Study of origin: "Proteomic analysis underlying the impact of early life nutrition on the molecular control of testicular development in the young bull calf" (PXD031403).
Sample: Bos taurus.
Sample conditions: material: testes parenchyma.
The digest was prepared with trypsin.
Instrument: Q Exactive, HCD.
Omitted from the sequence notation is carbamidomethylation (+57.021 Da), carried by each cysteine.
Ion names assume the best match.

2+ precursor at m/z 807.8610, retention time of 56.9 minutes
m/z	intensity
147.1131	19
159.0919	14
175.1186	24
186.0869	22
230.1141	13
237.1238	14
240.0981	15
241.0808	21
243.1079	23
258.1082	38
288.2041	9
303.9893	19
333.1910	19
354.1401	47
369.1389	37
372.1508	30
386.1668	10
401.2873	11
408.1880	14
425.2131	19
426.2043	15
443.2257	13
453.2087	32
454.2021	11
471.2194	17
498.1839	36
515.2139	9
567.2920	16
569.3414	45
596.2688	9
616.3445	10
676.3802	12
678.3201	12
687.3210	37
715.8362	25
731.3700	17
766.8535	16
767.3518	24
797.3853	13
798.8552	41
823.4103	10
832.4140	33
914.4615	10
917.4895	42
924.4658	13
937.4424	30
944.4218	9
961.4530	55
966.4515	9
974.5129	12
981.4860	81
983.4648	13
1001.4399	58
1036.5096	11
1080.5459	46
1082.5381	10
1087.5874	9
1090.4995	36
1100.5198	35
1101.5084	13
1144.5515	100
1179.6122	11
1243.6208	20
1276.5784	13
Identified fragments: 147.11: y1 | 333.19: y2 | 567.29: y4 | 797.39: y6 | 944.42: y7 | 1001.44: y8 | 1100.52: y9 | 258.11: b2 | 386.17: b3 | 515.21: b4 | 678.32: y5-H2O | 937.44: y8-CH4SO | 1036.51: y9-CH4SO | 240.10: b2-H2O | 241.08: b2-NH3 | 369.14: b3-NH3 | 498.18: b4-NH3 | 596.27: b5-H2O | 230.11: a2 | 798.86: precursor-H2O++ | 159.09: W immonium
Leading candidate: QEQEVGM[Oxidation]TESFWK, 99%
Formula: C70H103N17O25S
Precursor error: +2.6 ppm
Bonds covered: 9 of 12
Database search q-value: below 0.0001
Source protein: Basement membrane-specific heparan sulfate proteoglycan core protein (LAMA1, F1MEG3)
Stretches of unproven order: Q1-E2, T8-E9, S10-F11